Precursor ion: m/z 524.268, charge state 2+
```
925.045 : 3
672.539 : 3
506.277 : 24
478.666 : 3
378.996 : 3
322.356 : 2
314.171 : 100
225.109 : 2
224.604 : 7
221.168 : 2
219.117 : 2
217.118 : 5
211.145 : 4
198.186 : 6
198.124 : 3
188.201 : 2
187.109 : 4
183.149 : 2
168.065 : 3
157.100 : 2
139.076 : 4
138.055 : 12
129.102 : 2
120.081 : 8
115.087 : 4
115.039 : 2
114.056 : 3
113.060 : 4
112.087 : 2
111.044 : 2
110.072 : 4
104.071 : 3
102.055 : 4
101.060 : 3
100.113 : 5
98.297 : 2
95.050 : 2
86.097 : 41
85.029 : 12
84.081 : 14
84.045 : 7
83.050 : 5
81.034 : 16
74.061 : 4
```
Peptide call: unassigned

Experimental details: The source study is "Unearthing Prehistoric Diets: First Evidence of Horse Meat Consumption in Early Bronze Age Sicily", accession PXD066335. The sample analysed here came from Homo sapiens. Digestion enzyme: trypsin. Analysis was carried out on Q Exactive Plus. Fragment m/z values are singly charged equivalents where a charge could be assigned, and as recorded otherwise.